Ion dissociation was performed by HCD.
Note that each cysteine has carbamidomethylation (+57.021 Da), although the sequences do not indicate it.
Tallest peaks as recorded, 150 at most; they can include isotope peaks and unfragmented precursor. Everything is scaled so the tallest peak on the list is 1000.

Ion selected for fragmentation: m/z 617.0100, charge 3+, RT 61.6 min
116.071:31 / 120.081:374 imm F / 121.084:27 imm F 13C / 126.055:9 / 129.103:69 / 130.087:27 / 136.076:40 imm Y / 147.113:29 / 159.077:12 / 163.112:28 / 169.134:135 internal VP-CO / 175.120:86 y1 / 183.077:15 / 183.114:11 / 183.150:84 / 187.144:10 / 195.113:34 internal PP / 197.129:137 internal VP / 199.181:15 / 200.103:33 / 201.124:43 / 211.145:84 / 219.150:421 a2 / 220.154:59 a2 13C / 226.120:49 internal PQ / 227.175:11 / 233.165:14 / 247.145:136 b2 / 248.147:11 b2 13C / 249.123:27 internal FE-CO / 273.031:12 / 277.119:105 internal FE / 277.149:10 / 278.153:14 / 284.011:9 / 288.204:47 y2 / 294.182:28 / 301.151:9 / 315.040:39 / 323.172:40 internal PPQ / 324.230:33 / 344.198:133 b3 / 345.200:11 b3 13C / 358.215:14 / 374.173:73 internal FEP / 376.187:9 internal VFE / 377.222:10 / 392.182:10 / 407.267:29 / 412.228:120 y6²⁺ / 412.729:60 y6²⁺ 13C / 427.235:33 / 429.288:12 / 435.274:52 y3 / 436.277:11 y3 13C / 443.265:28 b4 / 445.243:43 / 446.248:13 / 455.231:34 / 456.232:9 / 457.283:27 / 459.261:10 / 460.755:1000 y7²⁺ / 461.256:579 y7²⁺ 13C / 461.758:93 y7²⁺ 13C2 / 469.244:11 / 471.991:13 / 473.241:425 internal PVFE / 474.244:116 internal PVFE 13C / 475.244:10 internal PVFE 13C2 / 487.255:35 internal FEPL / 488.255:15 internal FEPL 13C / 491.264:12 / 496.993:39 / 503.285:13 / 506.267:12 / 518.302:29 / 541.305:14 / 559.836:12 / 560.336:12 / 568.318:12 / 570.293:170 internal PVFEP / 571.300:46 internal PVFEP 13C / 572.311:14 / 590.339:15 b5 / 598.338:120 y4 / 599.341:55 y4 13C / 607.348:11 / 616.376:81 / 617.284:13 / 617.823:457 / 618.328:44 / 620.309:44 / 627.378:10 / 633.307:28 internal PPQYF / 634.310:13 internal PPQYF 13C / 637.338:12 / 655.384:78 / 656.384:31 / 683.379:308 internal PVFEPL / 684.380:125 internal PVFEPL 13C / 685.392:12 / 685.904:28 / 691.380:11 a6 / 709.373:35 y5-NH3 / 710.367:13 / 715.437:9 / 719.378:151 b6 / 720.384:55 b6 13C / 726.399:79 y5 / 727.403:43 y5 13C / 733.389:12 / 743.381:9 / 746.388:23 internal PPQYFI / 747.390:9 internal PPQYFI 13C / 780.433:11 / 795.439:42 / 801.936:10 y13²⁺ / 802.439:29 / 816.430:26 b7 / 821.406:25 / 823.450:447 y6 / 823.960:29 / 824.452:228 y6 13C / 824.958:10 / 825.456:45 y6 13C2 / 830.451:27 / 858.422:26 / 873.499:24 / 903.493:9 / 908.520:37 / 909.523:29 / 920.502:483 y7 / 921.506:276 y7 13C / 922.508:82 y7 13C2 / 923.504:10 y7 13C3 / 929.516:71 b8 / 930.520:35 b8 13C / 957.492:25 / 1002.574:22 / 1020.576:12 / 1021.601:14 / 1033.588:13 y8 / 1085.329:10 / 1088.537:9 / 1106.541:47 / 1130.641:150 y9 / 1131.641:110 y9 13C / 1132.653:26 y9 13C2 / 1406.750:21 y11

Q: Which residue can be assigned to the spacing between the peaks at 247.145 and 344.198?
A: The step is 97.053; proline (P) has residue mass 97.053 and matches it.

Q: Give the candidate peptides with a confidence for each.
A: FVPVFEPLPPQYFIR (almost certain)
Likely also present: IPILSTFLTAR, 2+, precursor 616.38. Ions: b2 211.145, b3 324.230, y7 795.439, y8 908.520, y9 1021.601